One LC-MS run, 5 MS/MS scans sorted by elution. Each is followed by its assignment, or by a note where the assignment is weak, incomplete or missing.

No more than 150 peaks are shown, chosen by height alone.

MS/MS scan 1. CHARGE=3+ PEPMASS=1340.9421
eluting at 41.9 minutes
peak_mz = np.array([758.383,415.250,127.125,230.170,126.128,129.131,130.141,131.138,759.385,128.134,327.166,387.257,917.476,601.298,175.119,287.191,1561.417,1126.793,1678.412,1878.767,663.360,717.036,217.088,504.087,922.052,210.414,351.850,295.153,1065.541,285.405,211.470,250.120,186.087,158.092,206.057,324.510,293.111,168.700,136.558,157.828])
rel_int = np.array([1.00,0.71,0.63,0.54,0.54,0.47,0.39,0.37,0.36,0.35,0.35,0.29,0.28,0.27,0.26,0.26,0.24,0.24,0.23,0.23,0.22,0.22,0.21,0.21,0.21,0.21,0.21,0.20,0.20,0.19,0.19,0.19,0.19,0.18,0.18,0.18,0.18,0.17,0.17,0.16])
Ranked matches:
1. [TMT6plex]-GQPGNAYDGAGQPSAAYLSM[Oxidation]SQGAVANANST[Phospho]PPPYER at M+1 25%
2. [TMT6plex]-GQPGNAYDGAGQPSAAYLSM[Oxidation]SQGAVANANS[Phospho]TPPPYER at M+1 10%
3. [TMT6plex]-GQPGNAYDGAGQPSAAYLSM[Oxidation]S[Phospho]QGAVANANSTPPPYER at M+1 5%
4. [TMT6plex]-GQPGNAYDGAGQPSAAYLS[Phospho]M[Oxidation]SQGAVANANSTPPPYER at M+1 5%
Too few site-determining ions to place the modification firmly.
What each peak is, taking the likeliest candidate: reporter ion 126.13; reporter ion 127.13; reporter ion 128.13; reporter ion 129.13; reporter ion 130.14; reporter ion 131.14; y1-NH3 158.09; y1 175.12; int. GAG 186.09; tag ion 230.17; b1 287.19; int. PSAA 327.17; a2 387.26; b2 415.25; y6 758.38; y6 M+1 759.39; b7 917.48

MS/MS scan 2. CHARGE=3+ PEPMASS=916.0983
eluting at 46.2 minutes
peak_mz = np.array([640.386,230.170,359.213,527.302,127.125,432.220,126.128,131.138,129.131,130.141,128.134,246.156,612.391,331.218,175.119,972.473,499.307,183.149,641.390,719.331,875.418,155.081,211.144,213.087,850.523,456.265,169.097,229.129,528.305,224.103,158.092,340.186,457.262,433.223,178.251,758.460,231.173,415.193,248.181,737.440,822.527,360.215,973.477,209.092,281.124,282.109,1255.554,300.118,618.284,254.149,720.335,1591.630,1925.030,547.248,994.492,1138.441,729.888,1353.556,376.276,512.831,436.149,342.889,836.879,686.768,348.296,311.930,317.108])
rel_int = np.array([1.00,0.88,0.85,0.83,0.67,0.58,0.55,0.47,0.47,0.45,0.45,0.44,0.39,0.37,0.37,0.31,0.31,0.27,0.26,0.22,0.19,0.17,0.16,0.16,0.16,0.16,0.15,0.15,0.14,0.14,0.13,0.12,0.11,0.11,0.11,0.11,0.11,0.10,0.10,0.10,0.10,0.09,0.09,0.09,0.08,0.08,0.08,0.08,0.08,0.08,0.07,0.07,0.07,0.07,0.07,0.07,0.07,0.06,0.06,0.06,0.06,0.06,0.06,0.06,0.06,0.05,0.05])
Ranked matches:
1. [TMT6plex]-EPALPLEPDSGGNT[Phospho]SPGVTAN[Deamidated]GEAR 90%
Matched intensity: 88%
Cleavages seen: 14 of 24
Order not shown by the fragments: E7-S15, G17-V18, G22-E23
What each peak is: reporter ion 126.13; reporter ion 127.13; reporter ion 128.13; reporter ion 129.13; reporter ion 130.14; reporter ion 131.14; int. PG 155.08; y1-NH3 158.09; int. PA 169.10; y1 175.12; int. LP-CO 183.15; int. LP 211.14; int. PD 213.09; y2-NH3 229.13; tag ion 230.17; tag ion M+1 231.17; y2 246.16; int. PGV 254.15; int. PDS-H2O 282.11; int. PDS 300.12; int. DSGG 317.11; a1 331.22; int. PLE 340.19; b1 359.21; b1 M+1 360.22; y4-NH3 415.19; y4 432.22; y4 M+1 433.22; b2 456.27; a3 499.31; b3 527.30; b3 M+1 528.31; y5 547.25; a4 612.39; y6 618.28; b4 640.39; b4 M+1 641.39; y7 719.33; y7 M+1 720.34; b5 737.44; a6 822.53; b6 850.52; y9 875.42; y10 972.47; y10 M+1 973.48

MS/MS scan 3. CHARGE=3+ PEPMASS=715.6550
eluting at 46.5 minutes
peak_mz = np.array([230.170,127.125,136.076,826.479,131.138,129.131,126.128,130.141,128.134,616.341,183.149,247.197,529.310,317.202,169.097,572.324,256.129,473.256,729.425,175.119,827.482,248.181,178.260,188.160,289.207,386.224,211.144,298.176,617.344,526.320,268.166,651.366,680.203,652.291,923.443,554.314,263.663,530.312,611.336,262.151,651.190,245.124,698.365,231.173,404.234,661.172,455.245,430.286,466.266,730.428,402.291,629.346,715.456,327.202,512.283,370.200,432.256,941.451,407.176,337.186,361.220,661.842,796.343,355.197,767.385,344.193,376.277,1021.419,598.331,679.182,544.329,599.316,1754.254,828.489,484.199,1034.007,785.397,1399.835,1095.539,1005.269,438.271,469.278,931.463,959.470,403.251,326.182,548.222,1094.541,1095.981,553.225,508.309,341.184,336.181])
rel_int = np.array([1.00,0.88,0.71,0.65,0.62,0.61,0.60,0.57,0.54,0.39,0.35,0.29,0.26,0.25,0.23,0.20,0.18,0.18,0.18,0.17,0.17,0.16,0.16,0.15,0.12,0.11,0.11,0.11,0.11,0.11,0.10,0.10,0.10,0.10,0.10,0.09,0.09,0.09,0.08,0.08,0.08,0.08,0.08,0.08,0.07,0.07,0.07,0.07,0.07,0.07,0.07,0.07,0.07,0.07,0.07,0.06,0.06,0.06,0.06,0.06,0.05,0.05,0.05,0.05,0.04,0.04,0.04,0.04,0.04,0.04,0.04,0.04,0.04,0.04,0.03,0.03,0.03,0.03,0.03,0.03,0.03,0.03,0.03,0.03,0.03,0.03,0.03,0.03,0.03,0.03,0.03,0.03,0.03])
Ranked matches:
1. [TMT6plex]-SSS[Phospho]VGS[Phospho]SSSYPISPAVSR at M+1 25%
2. [TMT6plex]-SS[Phospho]SVGS[Phospho]SSSYPISPAVSR at M+1 25%
3. [TMT6plex]-SS[Phospho]SVGSSS[Phospho]SYPISPAVSR at M+1 10%
4. [TMT6plex]-SSS[Phospho]VGSSS[Phospho]SYPISPAVSR at M+1 10%
Too few site-determining ions to place the modification firmly.
What each peak is, taking the likeliest candidate: reporter ion 126.13; reporter ion 127.13; reporter ion 128.13; reporter ion 129.13; reporter ion 130.14; reporter ion 131.14; Imm-Y 136.08; int. PA 169.10; y1 175.12; int. PI-CO 183.15; int. PI 211.14; tag ion 230.17; tag ion M+1 231.17; y2-NH3 245.12; int. SPA 256.13; y2 262.15; int. PAV 268.17; a1 289.21; int. PIS 298.18; b1 317.20; y3-NH3 344.19; int. SPAV 355.20; y3 361.22; b2-H2O 386.22; b2 404.23; y4 432.26; int. PISPA 466.27; b3-H3PO4 473.26; y5-NH3 512.28; y5 529.31; y5 M+1 530.31; b3-H2O 553.23; b4-H3PO4 572.32; y6-H2O 598.33; y6-NH3 599.32; y6 616.34; y6 M+1 617.34; b5-H3PO4 629.35; b4-H2O 652.29; y7 729.43; y7 M+1 730.43; b6-H3PO4 796.34; y8 826.48; y8 M+1 827.48; y8 M+2 828.49

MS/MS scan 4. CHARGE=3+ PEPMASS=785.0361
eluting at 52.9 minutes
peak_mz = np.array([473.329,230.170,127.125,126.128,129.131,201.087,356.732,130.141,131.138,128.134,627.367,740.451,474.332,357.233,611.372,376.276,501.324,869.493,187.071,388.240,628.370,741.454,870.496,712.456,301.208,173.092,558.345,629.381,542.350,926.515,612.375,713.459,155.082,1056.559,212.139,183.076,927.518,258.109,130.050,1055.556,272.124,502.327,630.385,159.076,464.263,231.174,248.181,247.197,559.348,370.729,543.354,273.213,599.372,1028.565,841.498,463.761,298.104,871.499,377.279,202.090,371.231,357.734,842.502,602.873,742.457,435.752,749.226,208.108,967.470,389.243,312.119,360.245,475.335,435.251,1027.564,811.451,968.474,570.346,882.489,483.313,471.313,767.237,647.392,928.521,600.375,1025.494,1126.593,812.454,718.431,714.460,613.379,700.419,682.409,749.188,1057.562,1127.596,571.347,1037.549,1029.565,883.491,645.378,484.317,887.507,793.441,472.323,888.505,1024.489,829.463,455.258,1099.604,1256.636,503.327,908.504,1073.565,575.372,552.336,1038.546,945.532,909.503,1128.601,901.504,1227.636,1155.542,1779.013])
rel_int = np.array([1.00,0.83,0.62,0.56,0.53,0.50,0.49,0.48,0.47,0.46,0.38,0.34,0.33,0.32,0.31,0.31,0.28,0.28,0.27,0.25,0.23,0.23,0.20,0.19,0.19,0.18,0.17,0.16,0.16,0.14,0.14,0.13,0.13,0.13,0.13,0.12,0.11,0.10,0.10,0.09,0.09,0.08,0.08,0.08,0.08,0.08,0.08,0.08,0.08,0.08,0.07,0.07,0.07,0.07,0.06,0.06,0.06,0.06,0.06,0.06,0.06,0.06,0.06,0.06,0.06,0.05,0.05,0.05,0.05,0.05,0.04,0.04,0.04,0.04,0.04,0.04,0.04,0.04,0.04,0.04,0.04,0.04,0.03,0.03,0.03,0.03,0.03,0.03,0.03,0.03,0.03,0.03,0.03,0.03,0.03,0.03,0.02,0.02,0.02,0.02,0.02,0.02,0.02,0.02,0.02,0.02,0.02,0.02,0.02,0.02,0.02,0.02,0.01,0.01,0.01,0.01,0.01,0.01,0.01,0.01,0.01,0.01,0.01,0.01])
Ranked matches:
1. [TMT6plex]-ASLGS[Phospho]LEGEAEAEASS[Phospho]PK[TMT6plex] at M+2 95%
Matched intensity: 75%
Cleavages seen: 8 of 17
Order not shown by the fragments: S5-E7, E9-S16
What each peak is: reporter ion 126.13; reporter ion 127.13; reporter ion 128.13; reporter ion 129.13; reporter ion 130.14; reporter ion 131.14; int. AS 159.08; int. EA-CO 173.09; int. EA-H2O 183.08; int. EG 187.07; int. EA 201.09; int. EA M+1 202.09; tag ion 230.17; tag ion M+1 231.17; int. GEA 258.11; int. AEA 272.12; a1 273.21; b1 301.21; a2 360.25; y1 376.28; y1 M+1 377.28; b2 388.24; b2 M+1 389.24; y2 473.33; y2 M+1 474.33; y2 M+2 475.34; b3-H2O 483.31; b3-H2O M+1 484.32; b3 501.32; b3 M+1 502.33; b3 M+2 503.33; y3-H3PO4 542.35; y3-H3PO4 M+1 543.35; b4 558.35; b4 M+1 559.35; b5-H3PO4 627.37; b5-H3PO4 M+1 628.37; y4-H3PO4 629.38; y4-H3PO4 M+1 630.39; y5-H3PO4 700.42; b6-H3PO4 740.45; b6-H3PO4 M+1 741.45; b6-H3PO4 M+2 742.46; y6-H3PO4 829.46; b7-H3PO4 869.49; b7-H3PO4 M+1 870.50; b7-H3PO4 M+2 871.50; b8-H3PO4 926.52; b8-H3PO4 M+1 927.52; b8-H3PO4 M+2 928.52; b7 967.47; b7 M+1 968.47; b8 1024.49; b8 M+1 1025.49; b9-H3PO4 1055.56; b9-H3PO4 M+1 1056.56; b9-H3PO4 M+2 1057.56; b10-H3PO4 1126.59; b10-H3PO4 M+1 1127.60; b10-H3PO4 M+2 1128.60

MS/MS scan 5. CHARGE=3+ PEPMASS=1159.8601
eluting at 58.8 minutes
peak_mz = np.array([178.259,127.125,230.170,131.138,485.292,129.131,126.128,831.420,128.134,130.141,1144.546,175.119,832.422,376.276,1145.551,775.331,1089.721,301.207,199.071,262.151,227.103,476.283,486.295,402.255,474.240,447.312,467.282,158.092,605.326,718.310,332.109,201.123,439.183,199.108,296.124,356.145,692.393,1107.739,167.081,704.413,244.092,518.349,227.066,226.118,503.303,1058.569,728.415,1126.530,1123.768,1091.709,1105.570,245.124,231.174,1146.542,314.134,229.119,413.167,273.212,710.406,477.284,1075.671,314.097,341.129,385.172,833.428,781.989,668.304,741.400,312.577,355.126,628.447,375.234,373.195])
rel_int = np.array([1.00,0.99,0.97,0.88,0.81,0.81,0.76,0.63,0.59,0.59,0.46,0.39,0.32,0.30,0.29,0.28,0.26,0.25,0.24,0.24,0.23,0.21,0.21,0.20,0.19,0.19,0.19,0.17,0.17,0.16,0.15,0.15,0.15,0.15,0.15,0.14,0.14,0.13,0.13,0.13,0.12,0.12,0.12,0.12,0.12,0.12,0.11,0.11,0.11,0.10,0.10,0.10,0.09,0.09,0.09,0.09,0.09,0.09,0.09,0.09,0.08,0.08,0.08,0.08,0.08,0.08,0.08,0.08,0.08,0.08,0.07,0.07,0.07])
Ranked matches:
1. [TMT6plex]-ATTPQLT[Phospho]DVSEDLDQQS[Phospho]LPSEPEETLSR at M+2 40%
2. [TMT6plex]-ATTPQLT[Phospho]DVS[Phospho]EDLDQQSLPSEPEETLSR at M+2 35%
3. [TMT6plex]-ATTPQLTDVS[Phospho]EDLDQQS[Phospho]LPSEPEETLSR at M+2 5%
Too few site-determining ions to place the modification firmly.
What each peak is, taking the likeliest candidate: reporter ion 126.13; reporter ion 127.13; reporter ion 128.13; reporter ion 129.13; reporter ion 130.14; reporter ion 131.14; y1-NH3 158.09; y1 175.12; tag ion 230.17; tag ion M+1 231.17; y2-NH3 245.12; y2 262.15; a1 273.21; int. PSE-H2O 296.12; b1 301.21; int. SED-H2O 314.10; int. PSE 314.13; int. SED 332.11; int. EPE 356.15; y3 375.23; b2 402.26; y4 476.28; y4 M+1 477.28; b3-H2O 485.29; b3-H2O M+1 486.30; b3 503.30; y5 605.33; b5-H2O 710.41; b5 728.42; y7 831.42; y7 M+1 832.42; y7 M+2 833.43; precursor-H3PO4+++ 1126.53; y10 1144.55; y10 M+1 1145.55

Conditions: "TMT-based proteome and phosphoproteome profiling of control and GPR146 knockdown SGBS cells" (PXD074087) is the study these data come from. The sample is from Homo sapiens. Sample conditions: strain: SGBS; material: preadipocyte cells; extract: TiO2-enriched phosphopeptides; multiplexed conditions: control and GPR146 knockdown, 3 replicates each. The digest was prepared with trypsin. MS/MS on Orbitrap Fusion Lumos, fragmentation by HCD.